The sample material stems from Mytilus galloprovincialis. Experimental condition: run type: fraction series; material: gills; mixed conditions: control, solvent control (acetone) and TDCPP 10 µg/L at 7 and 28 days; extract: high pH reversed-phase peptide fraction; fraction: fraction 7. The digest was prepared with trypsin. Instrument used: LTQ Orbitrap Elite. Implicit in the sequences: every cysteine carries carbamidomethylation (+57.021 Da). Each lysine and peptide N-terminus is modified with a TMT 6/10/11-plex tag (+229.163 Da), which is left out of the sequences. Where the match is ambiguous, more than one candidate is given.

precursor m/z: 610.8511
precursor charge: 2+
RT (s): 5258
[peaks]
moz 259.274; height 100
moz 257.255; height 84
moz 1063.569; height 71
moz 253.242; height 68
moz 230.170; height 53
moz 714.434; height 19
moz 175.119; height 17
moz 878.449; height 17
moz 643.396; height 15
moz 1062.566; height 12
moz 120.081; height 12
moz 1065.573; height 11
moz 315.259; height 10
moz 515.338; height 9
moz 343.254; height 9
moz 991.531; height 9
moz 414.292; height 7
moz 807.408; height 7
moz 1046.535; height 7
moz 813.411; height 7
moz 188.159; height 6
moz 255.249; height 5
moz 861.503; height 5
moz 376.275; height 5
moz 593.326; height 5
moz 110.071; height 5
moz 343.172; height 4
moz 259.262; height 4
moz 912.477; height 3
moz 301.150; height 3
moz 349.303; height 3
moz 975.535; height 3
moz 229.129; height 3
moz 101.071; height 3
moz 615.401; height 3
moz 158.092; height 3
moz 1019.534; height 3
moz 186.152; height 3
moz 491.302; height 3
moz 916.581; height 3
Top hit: LATQAFNAR
Match confidence: 99%
Precursor mass error: +0.0 ppm
Bonds covered: 7 of 8
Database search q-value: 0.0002
Protein match: Laminin G domain-containing protein (MGAL_10B064576, A0A8B6BK20)
Observed mass: 1219.688 Da
Order not shown by the fragments: N7-A8
Peak assignments: 101.071 is immonium Q, 120.081 is immonium F, 158.092 is y1-NH3, 175.119 is y1, 229.129 is y2-NH3, 230.170 is intact tag, 301.150 is int(ATQ), 315.259 is a1, 343.172 is y3-NH3, 343.254 is b1, 414.292 is b2, 515.338 is b3, 615.401 is a4, 643.396 is b4, 714.434 is b5, 807.408 is y7, 861.503 is b6, 878.449 is y8